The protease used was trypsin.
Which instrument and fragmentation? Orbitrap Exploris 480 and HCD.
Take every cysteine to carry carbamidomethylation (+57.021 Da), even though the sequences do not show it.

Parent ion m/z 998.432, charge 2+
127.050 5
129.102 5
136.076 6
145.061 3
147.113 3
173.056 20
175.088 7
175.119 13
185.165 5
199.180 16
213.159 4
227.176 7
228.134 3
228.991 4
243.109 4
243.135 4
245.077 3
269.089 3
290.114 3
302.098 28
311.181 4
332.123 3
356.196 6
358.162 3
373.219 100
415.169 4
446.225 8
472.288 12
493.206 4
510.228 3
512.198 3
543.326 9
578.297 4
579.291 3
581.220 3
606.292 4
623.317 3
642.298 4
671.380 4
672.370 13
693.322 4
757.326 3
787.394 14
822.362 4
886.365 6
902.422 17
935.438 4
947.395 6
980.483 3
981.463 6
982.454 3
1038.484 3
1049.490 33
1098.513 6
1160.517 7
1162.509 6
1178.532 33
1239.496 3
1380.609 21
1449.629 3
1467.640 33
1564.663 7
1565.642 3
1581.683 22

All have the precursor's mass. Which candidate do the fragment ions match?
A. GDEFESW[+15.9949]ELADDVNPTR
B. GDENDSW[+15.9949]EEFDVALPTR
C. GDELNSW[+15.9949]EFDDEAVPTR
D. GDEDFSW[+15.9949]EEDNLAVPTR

GDELNSW[+15.9949]EFDDEAVPTR, choice C. For the b and y ions, the match counts are 4 for A, 4 for B, 14 for C and 6 for D.

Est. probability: 90%
Assigned peaks: 145.06 [a2]; 173.06 [b2]; 175.12 [y1]; 228.13 [int LN]; 243.14 [int EL]; 245.08 [int DE]; 290.11 [int SW[+15.9949]]; 302.10 [b3]; 332.12 [int W[+15.9949]E]; 356.20 [y3-17]; 358.16 [int DEL]; 373.22 [y3]; 472.29 [y4]; 512.20 [b5-17]; 543.33 [y5]; 672.37 [y6]; 787.39 [y7]; 902.42 [y8]; 1049.49 [y9]; 1160.52 [y10-18]; 1178.53 [y10]; 1380.61 [y11]; 1449.63 [y12-18]; 1467.64 [y12]; 1564.66 [y13-17]; 1581.68 [y13]